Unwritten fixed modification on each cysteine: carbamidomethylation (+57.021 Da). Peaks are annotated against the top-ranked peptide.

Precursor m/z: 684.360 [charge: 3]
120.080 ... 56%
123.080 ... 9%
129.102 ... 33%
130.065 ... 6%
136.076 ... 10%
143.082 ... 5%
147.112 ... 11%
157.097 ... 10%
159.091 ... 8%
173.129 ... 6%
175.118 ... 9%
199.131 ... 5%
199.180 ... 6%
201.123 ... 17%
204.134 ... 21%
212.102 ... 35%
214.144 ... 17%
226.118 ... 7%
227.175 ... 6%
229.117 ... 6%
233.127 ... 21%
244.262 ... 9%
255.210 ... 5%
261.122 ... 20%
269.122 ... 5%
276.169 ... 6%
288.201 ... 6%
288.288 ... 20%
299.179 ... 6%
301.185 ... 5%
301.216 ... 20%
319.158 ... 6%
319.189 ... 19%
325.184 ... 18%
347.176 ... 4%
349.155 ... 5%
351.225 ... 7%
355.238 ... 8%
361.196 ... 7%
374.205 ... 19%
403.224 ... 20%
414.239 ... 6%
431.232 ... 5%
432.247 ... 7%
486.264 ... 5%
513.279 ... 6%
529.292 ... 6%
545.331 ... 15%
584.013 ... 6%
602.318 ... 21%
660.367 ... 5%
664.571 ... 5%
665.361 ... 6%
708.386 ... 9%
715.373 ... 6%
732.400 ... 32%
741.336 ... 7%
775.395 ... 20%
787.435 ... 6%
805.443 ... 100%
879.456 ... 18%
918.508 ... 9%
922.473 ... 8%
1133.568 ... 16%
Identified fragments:
y1	147.112
y2	204.134
y3	319.158
y4	432.247
y5	545.331
y6	708.386
y7	805.443
y7²⁺	403.224
b5	660.367
b6	775.395
b7	922.473
b9	1133.568
y1-H2O	129.102
y4-H2O	414.239
y7-H2O	787.435
internal-PNL	325.184
internal-LPY	374.205
internal-PYLLD	602.318
Imm-F	120.080
Imm-Y	136.076
Interpretation: [Carbamyl]-FKLDLDFPNLPYLLDGK
Chance of being right: 90%
Modified residues: carbamylation on the N-terminus
Molecular formula: C98H147N21O27
Calculated monoisotopic mass: 2050.0775 Da
Bond coverage: 11 of 16
Protein match: Glutathione S-transferase Mu 3 (GSTM3, P21266)
Residues the ladder does not order: F1-L5, P8-N9

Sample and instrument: Species sampled: Homo sapiens. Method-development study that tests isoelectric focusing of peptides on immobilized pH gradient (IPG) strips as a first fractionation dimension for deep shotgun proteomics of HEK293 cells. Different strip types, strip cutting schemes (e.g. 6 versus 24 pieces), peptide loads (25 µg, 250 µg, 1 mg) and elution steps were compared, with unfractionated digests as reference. The sample: run type: fraction series; strain: HEK293; material: cells; dose: 1 mg peptide; fraction: 01. enzyme=trypsin. Ions fragmented via HCD.